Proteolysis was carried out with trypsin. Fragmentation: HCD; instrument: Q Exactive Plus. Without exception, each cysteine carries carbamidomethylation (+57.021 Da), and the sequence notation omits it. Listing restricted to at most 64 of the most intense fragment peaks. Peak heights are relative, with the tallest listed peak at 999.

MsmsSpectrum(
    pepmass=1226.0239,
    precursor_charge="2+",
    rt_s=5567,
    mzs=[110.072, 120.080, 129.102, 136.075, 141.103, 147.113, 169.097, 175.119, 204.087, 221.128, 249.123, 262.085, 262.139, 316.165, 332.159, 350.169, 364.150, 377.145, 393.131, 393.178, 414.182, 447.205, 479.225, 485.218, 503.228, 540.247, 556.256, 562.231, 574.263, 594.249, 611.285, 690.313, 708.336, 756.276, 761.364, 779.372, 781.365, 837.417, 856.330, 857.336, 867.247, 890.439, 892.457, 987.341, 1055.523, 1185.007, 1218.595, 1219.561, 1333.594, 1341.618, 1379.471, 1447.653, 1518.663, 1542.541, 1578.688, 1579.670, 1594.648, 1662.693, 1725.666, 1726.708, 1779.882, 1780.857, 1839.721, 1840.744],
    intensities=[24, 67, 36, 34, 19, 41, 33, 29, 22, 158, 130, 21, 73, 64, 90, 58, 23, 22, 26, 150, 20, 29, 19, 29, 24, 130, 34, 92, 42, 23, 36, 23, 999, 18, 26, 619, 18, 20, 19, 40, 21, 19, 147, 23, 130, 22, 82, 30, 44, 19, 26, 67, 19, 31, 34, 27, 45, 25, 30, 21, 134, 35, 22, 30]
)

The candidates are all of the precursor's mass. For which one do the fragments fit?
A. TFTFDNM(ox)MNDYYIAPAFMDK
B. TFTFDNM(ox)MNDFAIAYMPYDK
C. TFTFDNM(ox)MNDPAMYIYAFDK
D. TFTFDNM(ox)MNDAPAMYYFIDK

Answer: A
In terms of matched b and y ions, the counts are 15 for A, 8 for B, 8 for C and 8 for D.

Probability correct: 90%
Close rivals: TFTFDNMM(ox)NDYYIAPAFMDK 10%
Fragment ions (best match):
ion	m/z
y1	147.113
y2	262.139
y3	393.178
y4	540.247
y5	611.285
y6	708.336
y7	779.372
y8	892.457
y9	1055.523
y10	1218.595
y12	1447.653
y13	1578.688
b2	249.123
b3	350.169
b15	1840.744
y1-H2O	129.102
y7-H2O	761.364
b3-H2O	332.159
b4-H2O	479.225
b5-H2O	594.249
b12-NH3	1542.541
a2	221.128
AP-CO internal	141.103
AP internal	169.097
NM(ox) internal	262.085
PAF internal	316.165
TFD internal	364.150
FDN internal	377.145
PAFM internal	447.205
PAFMD internal	562.231
imm F	120.080
imm Y	136.075